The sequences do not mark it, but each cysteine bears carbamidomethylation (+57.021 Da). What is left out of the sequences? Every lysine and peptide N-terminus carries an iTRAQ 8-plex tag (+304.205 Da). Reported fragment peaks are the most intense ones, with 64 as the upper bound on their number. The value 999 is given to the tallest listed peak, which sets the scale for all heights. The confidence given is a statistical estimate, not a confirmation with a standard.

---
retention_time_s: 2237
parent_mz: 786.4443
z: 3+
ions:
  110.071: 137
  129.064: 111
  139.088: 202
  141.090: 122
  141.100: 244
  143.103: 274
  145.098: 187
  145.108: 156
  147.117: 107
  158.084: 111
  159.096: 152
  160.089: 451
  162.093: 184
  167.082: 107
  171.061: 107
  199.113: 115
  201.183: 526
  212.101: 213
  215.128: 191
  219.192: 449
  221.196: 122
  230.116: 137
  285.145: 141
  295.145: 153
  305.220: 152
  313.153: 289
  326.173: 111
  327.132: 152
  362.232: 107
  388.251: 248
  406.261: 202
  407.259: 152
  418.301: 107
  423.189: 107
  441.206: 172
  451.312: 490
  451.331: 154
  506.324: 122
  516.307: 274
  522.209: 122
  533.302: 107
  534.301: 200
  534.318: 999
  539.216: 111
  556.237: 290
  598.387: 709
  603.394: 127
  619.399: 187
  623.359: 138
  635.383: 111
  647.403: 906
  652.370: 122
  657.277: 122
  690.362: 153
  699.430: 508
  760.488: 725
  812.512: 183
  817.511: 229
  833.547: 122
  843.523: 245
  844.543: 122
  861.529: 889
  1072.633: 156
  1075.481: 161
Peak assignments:
212.101 → internal PN
406.261 → b1
441.206 → internal PNTQ
451.312 → y1
506.324 → a2
516.307 → b2-18
534.318 → b2
556.237 → internal PNTQD
598.387 → y2
619.399 → a3
647.403 → b3
699.430 → y3
760.488 → b4
812.512 → y4
843.523 → b5-18
861.529 → b5
1072.633 → b7
Best match: TQILTPNTQDELTFK
Confidence: 0.99
Not ruled out: none found
Modifications: only the fixed ones; Chemical formula: C91[13C]14H173N25[15N]2O33; Monoisotopic mass: 2356.3099 Da; Precursor mass error: +0.5 ppm; Explained intensity: 48%; Bond coverage: 10 of 14; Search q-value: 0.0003; Protein: N-acetylgalactosamine kinase (Galk2, Q68FH4); Position in protein: 313-327; Species: Mus musculus; Stretches of unproven order: P6-N7, T8-E11

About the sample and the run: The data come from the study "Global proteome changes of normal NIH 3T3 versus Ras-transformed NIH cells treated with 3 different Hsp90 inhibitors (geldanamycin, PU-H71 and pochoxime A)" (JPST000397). The sample was taken from Mus musculus. The sample: material: cultured fibroblast cells; time: 24 h treatment; medium: DMEM with 10% fetal bovine serum; mixed in run: normal NIH-3T3 and Ras-transformed NIH-3T3 cells treated with vehicle (DMSO), geldanamycin, PU-H71 or pochoxime A. Protease for the digest: trypsin. The spectra were recorded on TripleTOF 5600.